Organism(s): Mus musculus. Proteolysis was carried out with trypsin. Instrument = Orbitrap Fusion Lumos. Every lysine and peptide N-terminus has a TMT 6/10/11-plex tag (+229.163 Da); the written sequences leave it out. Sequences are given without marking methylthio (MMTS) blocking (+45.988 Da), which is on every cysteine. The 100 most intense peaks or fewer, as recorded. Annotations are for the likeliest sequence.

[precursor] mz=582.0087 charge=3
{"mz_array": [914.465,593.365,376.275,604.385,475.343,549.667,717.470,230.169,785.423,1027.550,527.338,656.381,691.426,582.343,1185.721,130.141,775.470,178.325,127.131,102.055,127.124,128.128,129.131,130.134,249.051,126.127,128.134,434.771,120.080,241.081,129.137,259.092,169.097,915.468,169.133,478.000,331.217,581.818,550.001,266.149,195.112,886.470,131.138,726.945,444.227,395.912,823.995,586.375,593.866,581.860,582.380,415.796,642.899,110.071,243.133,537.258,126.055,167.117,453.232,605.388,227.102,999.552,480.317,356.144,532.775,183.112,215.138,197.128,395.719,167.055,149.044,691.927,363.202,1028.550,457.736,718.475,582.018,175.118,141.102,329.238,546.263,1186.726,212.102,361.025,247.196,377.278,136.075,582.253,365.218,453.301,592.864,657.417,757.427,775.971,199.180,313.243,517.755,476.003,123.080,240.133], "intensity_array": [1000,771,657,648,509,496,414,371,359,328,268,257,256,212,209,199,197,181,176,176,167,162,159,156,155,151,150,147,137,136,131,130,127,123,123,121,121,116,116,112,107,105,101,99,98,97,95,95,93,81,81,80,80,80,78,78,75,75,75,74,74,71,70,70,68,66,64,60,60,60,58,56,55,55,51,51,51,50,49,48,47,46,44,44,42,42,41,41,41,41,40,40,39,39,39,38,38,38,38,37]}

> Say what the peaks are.
914.465 b6; 376.275 y1; 604.385 y3; 475.343 y2; 717.470 y4; 230.169 cleaved tag; 785.423 b5; 1027.550 b7; 527.338 b3; 656.381 b4; 130.141 tag reporter; 127.131 tag reporter; 102.055 imm E; 127.124 tag reporter; 128.128 tag reporter; 129.131 tag reporter; 130.134 tag reporter; 126.127 tag reporter; 128.134 tag reporter; 129.137 tag reporter; 915.468 b6 M+1; 331.217 b1; 886.470 a6; 131.138 tag reporter; 586.375 y3-H2O; 605.388 y3 M+1; 999.552 a7; 1028.550 b7 M+1; 718.475 y4 M+1; 377.278 y1 M+1; 757.427 a5

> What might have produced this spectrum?
TPVQ[Deamidated]EEIIEVK
Match probability: 99%
Alternatives: n/a

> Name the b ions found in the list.
b1, b3, b4, b5, b6 and b7.

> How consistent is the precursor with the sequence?
Calculated m/z 582.0097 implies an error of -1.7 ppm.

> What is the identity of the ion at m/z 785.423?
The ion b5 accounts for m/z 785.423: the first 5 residues (TPVQE), charge 1+.